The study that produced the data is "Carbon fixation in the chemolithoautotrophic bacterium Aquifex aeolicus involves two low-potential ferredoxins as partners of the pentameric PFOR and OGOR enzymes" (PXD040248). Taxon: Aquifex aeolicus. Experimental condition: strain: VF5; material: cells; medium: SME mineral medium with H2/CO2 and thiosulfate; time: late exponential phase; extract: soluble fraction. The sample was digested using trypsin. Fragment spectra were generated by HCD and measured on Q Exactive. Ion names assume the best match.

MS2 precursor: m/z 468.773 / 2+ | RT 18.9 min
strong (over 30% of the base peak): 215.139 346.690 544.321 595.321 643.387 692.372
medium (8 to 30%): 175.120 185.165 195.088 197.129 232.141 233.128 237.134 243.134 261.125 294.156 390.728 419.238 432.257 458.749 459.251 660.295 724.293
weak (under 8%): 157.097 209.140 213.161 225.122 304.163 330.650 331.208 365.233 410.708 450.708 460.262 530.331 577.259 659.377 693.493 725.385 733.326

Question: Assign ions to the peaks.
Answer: y1 +R = 175.120, y2 +G = 232.141, y3 +V = 331.208, y5 +NV = 544.321, y6 +V = 643.387, y7^2+ +H = 390.728, y8^2+ +G = 419.238, b2 +VG = 157.097, b3 +H = 294.156, precursor-NH3^2+ = 460.262

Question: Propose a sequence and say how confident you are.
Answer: VGHVNVVGR (confident)